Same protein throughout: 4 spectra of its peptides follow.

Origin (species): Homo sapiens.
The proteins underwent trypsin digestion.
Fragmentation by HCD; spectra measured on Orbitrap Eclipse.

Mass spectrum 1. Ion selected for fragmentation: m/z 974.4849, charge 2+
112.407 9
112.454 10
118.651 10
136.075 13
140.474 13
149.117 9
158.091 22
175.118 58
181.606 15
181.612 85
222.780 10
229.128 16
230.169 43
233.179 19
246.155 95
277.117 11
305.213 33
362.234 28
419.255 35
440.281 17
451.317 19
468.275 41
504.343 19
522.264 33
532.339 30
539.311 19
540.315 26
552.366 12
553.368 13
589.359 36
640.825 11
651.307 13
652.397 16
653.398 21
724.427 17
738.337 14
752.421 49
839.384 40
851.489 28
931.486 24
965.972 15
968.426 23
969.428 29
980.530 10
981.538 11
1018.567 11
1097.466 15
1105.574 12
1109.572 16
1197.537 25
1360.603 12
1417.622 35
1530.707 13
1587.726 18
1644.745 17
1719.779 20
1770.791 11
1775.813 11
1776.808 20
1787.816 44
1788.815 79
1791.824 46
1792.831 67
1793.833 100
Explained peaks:
175.118 → y1 +R
246.155 → y2 +A
522.264 → y4 +FE
651.307 → y5 +E
738.337 → y6 +S
839.384 → y7 +T
968.426 → y8 +E
1097.466 → y9 +E
362.234 → b1 +[+304.2071]-G
419.255 → b2 +G
532.339 → b3 +L
589.359 → b4 +G
752.421 → b5 +Y
851.489 → b6 +V
980.530 → b7 +E
1109.572 → b8 +E
158.091 → y1-NH3
229.128 → y2-NH3
504.343 → a3
724.427 → a5
965.972 → parent-NH3^2+
136.075 → imm(Y)
305.213 → cleaved tag
981.538 → b7 iso1
Best hit: [+304.2071]-GGLGYVEETSEFEAR
Chance of being right: 99%
Could also be: n/a

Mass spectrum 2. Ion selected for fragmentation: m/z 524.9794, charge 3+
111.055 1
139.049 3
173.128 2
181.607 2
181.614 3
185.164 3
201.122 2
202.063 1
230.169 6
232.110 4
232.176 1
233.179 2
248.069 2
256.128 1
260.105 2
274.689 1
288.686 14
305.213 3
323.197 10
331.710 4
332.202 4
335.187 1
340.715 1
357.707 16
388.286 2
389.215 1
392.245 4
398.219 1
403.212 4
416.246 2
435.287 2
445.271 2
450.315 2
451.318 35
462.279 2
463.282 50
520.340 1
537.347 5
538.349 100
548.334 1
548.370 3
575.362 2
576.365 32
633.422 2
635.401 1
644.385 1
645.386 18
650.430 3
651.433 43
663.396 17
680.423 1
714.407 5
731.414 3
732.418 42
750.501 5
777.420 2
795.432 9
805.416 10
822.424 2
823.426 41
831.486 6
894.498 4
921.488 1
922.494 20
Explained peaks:
451.318 → y1 +K[+304.2071]
538.349 → y2 +S
651.433 → y3 +I
750.501 → y4 +V
392.245 → b1 +[+304.2071]-S
463.282 → b2 +A
576.365 → b3 +L
663.396 → b4 +S
823.426 → b5 +C[+57.0215]
922.494 → b6 +V
520.340 → y2-H2O
633.422 → y3-H2O
445.271 → b2-H2O
645.386 → b4-H2O
805.416 → b5-H2O
435.287 → a2
548.370 → a3
635.401 → a4
795.432 → a5
894.498 → a6
173.128 → internal LS-CO
201.122 → internal LS
232.110 → internal C[+57.0215]V-CO
248.069 → internal SC[+57.0215]
260.105 → internal C[+57.0215]V
305.213 → cleaved tag
Best hit: [+304.2071]-SALSC[+57.0215]VISK[+304.2071]
Chance of being right: 99%
Could also be: n/a

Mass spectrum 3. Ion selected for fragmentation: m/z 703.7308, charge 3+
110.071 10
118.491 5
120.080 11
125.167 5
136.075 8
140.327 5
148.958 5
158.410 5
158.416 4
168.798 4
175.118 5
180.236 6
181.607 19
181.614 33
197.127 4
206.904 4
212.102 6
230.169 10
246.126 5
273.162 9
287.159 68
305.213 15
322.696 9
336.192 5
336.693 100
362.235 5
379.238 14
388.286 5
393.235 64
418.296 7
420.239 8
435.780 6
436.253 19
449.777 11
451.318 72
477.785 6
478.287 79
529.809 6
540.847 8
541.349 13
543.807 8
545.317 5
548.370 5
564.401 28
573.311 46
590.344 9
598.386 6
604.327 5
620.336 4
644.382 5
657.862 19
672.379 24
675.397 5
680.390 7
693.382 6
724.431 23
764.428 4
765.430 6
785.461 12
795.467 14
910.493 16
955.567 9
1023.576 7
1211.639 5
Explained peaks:
451.318 → y1 +K[+304.2071]
564.401 → y2 +I
724.431 → y3 +C[+57.0215]
795.467 → y4 +A
910.493 → y5 +D
1023.576 → y6 +L
1211.639 → y8 +GM
436.253 → b1 +[+304.2071]-M
573.311 → b2 +H
287.159 → b2^2+
672.379 → b3 +V
336.693 → b3^2+
785.461 → b4 +L
393.235 → b4^2+
449.777 → b5^2+ +L
955.567 → b6 +G
478.287 → b6^2+
543.807 → b7^2+ +M
657.862 → b9^2+ +LD
693.382 → b10^2+ +A
545.317 → a2
644.382 → a3
110.071 → imm(H)
305.213 → cleaved tag
Best hit: [+304.2071]-MHVLLGMLDAC[+57.0215]IK[+304.2071]
Chance of being right: 99%
Could also be: n/a

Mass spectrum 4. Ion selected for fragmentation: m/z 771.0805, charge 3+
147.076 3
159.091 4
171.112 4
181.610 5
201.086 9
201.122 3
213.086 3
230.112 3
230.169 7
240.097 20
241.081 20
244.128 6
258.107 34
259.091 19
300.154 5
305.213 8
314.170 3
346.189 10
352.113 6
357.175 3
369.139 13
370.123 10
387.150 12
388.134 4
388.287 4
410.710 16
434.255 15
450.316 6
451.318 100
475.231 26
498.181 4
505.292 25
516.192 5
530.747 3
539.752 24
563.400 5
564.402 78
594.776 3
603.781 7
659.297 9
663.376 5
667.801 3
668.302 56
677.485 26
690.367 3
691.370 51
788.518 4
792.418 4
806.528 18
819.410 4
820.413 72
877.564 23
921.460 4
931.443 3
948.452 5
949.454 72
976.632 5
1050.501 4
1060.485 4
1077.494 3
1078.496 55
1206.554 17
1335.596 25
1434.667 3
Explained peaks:
451.318 → y1 +K[+304.2071]
564.402 → y2 +L
677.485 → y3 +L
806.528 → y4 +E
877.564 → y5 +A
976.632 → y6 +V
434.255 → b1 +[+304.2071]-E
505.292 → b2 +A
691.370 → b3 +W
820.413 → b4 +E
949.454 → b5 +E
1078.496 → b6 +E
1206.554 → b7 +Q
1335.596 → b8 +E
1434.667 → b9 +V
788.518 → y4-H2O
931.443 → b5-H2O
1060.485 → b6-H2O
663.376 → a3
792.418 → a4
921.460 → a5
1050.501 → a6
171.112 → internal VA
201.086 → internal AE
230.112 → internal EQ-CO
240.097 → internal EQ-H2O
241.081 → internal EE-H2O
258.107 → internal EQ
259.091 → internal EE
300.154 → internal EVA
314.170 → internal AEL
357.175 → internal QEV
369.139 → internal EEQ-H2O
370.123 → internal EEE-H2O
387.150 → internal EEQ
388.134 → internal EEE
516.192 → internal EEEQ
159.091 → imm(W)
305.213 → cleaved tag
Best hit: [+304.2071]-EAWEEEQEVAELLK[+304.2071]
Chance of being right: 99%
Could also be: n/a

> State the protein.
Tyrosine-protein kinase BAZ1B (BAZ1B, Q9UIG0).

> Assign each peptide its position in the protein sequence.
EAWEEEQEVAELLK (64-77), SALSCVISK (493-501), GGLGYVEETSEFEAR (1069-1083), MHVLLGMLDACIK (1165-1177).

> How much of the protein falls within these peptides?
In residues: 51 of 1483, or 3%.